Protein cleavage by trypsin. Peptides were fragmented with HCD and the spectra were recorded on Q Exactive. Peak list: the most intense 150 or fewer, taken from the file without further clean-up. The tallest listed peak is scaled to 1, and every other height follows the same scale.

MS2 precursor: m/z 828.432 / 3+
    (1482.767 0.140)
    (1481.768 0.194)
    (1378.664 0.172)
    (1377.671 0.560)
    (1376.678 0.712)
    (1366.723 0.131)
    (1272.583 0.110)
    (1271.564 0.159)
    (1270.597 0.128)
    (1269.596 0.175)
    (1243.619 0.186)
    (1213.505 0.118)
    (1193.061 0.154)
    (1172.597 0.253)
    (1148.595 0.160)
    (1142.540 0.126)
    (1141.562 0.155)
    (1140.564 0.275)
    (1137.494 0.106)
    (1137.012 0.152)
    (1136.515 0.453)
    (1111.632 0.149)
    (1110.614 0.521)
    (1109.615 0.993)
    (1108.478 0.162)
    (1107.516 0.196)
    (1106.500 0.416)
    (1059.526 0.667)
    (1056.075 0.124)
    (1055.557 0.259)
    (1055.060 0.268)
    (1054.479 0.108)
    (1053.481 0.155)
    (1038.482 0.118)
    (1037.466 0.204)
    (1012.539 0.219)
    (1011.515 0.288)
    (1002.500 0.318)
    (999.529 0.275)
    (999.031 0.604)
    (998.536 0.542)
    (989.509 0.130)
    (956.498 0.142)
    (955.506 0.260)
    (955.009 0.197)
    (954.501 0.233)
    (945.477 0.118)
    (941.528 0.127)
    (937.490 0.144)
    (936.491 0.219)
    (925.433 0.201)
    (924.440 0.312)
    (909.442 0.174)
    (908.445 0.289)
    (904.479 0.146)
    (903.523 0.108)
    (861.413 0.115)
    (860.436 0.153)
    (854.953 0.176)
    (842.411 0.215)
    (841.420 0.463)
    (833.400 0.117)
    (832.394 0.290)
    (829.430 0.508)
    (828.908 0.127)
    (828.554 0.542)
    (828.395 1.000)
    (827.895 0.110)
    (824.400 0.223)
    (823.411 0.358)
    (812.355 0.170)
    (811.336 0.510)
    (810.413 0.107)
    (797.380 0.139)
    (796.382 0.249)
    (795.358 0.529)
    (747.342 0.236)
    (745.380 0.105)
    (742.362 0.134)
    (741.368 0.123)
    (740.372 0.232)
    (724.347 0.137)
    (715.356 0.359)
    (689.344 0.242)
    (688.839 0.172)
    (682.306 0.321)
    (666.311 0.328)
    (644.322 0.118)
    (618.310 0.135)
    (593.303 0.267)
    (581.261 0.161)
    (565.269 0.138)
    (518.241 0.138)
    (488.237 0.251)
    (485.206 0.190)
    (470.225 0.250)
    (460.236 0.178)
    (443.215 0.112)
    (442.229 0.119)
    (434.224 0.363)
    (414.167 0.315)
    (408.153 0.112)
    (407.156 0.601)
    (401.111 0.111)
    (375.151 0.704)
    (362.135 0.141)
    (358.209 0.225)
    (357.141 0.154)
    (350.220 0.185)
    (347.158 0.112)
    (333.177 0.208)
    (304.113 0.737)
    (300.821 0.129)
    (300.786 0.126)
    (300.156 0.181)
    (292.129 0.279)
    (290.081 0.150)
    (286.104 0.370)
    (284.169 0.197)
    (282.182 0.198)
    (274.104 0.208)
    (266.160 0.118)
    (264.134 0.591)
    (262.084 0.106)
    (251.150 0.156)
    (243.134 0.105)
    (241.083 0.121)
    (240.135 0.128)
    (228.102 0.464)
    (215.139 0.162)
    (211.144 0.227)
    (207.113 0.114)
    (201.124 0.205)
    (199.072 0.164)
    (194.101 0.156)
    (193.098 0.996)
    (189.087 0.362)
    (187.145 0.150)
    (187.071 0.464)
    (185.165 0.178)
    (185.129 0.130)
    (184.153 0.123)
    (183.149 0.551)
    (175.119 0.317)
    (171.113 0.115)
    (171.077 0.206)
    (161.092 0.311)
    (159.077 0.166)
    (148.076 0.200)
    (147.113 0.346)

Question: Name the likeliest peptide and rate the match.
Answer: {"TSDALSTVNLDEKPAIIASC[Carbamidomethyl]LHK": "99%"}

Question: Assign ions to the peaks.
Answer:
ion	m/z
y1	147.11
a2	161.09
b2-H2O	171.08
b2	189.09
y2-H2O	266.16
int(SDA)	274.10
int(PAI)	282.18
y2	284.17
b3-H2O	286.10
int(DAL)	300.16
b3	304.11
a4	347.16
b4-H2O	357.14
b4	375.15
int(VNLD)	442.23
b5-H2O	470.23
b5	488.24
y5	644.32
y6	715.36
y15^2	854.95
y16^2	904.48
y8	941.53
b19-NH3^2	955.51
y18-H2O^2	989.51
y18^2	998.54
y18^2 iso1	999.03
y18^2 iso2	999.53
b10	1002.50
y19^2	1055.06
y19^2 iso1	1055.56
y10	1109.62
y10 iso1	1110.61
y13	1481.77
y13 iso1	1482.77
Probable co-eluting peptide: VIHNEFTLGEEC[Carbamidomethyl]ELETM[Oxidation]TGEK/3 at m/z 828.04, with y3 333.18, b3 350.22, y4 434.22, y5 581.26, b5 593.30, y6 682.31, b6 740.37, b7 841.42, y8 924.44, b8 954.50, y9 1053.48, b10 1140.56, y10 1213.51